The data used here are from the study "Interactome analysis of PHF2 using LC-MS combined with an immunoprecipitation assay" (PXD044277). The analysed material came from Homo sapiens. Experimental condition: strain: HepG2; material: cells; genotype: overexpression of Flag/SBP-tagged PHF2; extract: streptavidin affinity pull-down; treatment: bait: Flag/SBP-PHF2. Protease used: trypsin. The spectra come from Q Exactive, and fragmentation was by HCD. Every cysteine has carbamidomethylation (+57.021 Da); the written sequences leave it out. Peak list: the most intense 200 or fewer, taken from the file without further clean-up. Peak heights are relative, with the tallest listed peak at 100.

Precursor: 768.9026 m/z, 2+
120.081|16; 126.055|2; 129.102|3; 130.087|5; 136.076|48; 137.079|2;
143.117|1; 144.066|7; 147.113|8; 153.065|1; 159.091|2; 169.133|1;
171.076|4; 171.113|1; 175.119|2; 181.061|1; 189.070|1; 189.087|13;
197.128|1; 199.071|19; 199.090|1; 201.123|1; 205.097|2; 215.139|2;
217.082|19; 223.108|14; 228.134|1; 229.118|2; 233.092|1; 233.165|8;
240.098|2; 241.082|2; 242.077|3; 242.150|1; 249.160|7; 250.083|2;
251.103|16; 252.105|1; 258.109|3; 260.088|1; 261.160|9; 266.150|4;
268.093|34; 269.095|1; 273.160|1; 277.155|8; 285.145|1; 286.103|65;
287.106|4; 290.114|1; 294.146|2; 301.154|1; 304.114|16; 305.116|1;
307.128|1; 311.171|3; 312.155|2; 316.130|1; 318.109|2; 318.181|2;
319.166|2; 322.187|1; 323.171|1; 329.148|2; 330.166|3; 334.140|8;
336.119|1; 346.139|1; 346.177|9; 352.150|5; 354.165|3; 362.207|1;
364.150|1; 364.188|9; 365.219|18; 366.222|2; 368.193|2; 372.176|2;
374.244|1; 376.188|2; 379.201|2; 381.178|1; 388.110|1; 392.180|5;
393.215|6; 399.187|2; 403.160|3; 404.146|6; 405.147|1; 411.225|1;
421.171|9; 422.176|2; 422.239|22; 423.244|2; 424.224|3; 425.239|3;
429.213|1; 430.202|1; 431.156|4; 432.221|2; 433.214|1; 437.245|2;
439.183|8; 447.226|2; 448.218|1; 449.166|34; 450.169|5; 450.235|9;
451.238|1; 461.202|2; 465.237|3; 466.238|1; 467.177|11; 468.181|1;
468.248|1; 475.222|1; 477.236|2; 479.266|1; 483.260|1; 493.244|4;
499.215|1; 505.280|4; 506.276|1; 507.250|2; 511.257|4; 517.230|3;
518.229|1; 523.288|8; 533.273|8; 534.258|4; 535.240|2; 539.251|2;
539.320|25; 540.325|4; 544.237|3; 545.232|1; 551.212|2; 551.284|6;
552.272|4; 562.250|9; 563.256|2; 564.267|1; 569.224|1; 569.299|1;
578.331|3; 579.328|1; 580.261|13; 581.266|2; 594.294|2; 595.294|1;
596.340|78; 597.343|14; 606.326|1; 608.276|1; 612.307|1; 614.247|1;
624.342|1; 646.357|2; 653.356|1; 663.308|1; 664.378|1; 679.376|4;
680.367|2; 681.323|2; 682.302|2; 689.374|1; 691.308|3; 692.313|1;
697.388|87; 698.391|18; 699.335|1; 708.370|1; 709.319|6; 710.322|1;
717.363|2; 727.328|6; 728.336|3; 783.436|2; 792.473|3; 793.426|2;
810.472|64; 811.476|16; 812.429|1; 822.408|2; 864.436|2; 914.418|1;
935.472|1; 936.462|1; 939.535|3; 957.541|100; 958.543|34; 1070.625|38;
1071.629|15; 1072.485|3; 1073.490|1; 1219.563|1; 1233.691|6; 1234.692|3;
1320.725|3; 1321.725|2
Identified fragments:
147.113	y_1+ +K
539.320	y_5+
596.340	y_6+ +G
697.388	y_7+ +T
810.472	y_8+ +I
957.541	y_9+ +F
1070.625	y_10+ +L
1233.691	y_11+ +Y
1320.725	y_12+ +S
217.082	b_2+ +DT
304.114	b_3+ +S
467.177	b_4+ +Y
580.261	b_5+ +L
727.328	b_6+ +F
129.102	y_1-H2O+
130.087	y_1-NH3+
425.239	y_4-NH3+
578.331	y_6-H2O+
679.376	y_7-H2O+
680.367	y_7-NH3+
939.535	y_9-H2O+
199.071	b_2-H2O+
286.103	b_3-H2O+
449.166	b_4-H2O+
562.250	b_5-H2O+
709.319	b_6-H2O+
822.408	b_7-H2O+
189.087	a_2+
439.183	a_4+
699.335	a_6+
197.128	IT-H2O internal
215.139	IT internal
223.108	SY-CO internal
233.092	SY-H2O internal
233.165	LF-CO internal
249.160	YL-CO internal
251.103	SY internal
261.160	LF internal
277.155	YL internal
294.146	PD[-18.0106]V internal
334.140	TSY-H2O internal
346.177	SYL-H2O internal
352.150	TSY internal
362.207	FIT internal
364.188	SYL internal
374.244	LFI internal
393.215	PD[-18.0106]VV internal
424.224	YLF internal
465.237	TSYL internal
511.257	SYLF internal
120.081	F immonium
136.076	Y immonium
137.079	Y immonium isotope
252.105	SY internal isotope
287.106	b_3-H2O+ isotope
305.116	b_3+ isotope
450.169	b_4-H2O+ isotope
466.238	TSYL internal isotope
468.181	b_4+ isotope
540.325	y_5+ isotope
563.256	b_5-H2O+ isotope
581.266	b_5+ isotope
597.343	y_6+ isotope
698.391	y_7+ isotope
710.322	b_6-H2O+ isotope
728.336	b_6+ isotope
811.476	y_8+ isotope
958.543	y_9+ isotope
1071.629	y_10+ isotope
1234.692	y_11+ isotope
1321.725	y_12+ isotope
Sequences that fit:
1. DTSYLFITGPD[-18.0106]VVK: 85%
Modified residues: dehydration on D11 | Monoisotopic mass: 1535.7872 Da | Error: +2.3 ppm | Explained intensity: 75% | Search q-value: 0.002 | Protein match: Propionyl-CoA carboxylase beta chain, mitochondrial (PCCB, P05166) | Species: Homo sapiens | Order not fixed by the main ion series: D1-T2, P10-V13